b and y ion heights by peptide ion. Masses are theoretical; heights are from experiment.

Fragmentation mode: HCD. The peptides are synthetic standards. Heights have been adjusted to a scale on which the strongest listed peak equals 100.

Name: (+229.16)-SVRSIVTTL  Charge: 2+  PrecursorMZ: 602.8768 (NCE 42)
132.102  40.3 [y1]
233.150  100.0 [y2]
317.202  32.8 [b1]
330.206  88.0 [b4++]
334.197  6.0 [y3]
386.748  59.7 [b5++]
416.271  35.8 [b2]
436.282  46.3 [b6++]
486.806  37.3 [b7++]
537.329  31.3 [b8++]
572.372  14.9 [b3]
659.404  10.4 [b4]
772.488  17.9 [b5]
789.483  4.5 [y7]
871.556  10.4 [b6]
888.551  9.0 [y8]
972.604  4.5 [b7]
1073.652  1.5 [b8]

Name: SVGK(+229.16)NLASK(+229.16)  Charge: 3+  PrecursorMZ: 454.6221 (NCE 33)
187.108  10.0 [b2]
244.129  2.0 [b3]
301.197  4.0 [b4++]
358.219  2.0 [b5++]
376.276  21.0 [y1]
414.761  7.0 [b6++]
463.308  78.0 [y2]
534.345  100.0 [y3]
559.869  5.0 [y6++]
588.379  49.0 [y7++]
601.387  11.0 [b4]
647.429  11.0 [y4]
715.430  7.0 [b5]
761.472  8.0 [y5]

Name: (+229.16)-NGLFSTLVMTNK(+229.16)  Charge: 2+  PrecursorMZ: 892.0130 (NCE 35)
344.213  57.1 [b1]
376.276  57.1 [y1]
401.235  64.3 [b2]
490.319  42.8 [y2]
514.319  100.0 [b3]
591.366  64.3 [y3]
661.387  64.3 [b4]
722.407  92.9 [y4]
748.419  42.8 [b5]
821.475  64.3 [y5]
849.467  64.3 [b6]
934.559  50.0 [y6]
962.551  71.4 [b7]
1035.607  28.6 [y7]
1061.619  71.4 [b8]
1122.639  42.8 [y8]
1192.660  35.7 [b9]
1269.707  42.8 [y9]
1293.707  14.3 [b10]
1407.750  7.1 [b11]
1439.813  14.3 [y11]